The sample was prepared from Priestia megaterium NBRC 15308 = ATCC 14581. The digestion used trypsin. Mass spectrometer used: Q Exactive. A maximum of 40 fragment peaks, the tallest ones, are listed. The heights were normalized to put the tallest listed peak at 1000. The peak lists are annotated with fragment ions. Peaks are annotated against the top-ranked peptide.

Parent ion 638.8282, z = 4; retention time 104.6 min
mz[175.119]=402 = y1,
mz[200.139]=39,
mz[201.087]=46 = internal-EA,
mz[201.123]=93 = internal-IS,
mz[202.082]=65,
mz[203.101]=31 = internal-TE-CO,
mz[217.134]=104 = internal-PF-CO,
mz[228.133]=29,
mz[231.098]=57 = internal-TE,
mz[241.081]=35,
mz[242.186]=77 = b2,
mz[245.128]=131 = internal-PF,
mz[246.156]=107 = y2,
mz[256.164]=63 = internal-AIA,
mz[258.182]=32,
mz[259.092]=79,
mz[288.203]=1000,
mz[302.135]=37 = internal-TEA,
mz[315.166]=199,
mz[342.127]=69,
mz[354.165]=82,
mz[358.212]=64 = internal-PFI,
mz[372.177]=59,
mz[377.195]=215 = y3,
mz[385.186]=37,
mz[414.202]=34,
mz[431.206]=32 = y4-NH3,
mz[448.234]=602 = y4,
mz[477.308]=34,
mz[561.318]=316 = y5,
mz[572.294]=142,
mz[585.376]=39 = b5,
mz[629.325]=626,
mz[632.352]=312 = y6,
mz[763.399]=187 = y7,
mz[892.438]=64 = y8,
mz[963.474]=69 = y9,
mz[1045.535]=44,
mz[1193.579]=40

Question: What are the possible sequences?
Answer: LKVPFISAGMDTVTEAEMAIAMAR, almost certain

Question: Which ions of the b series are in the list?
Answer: b2 and b5.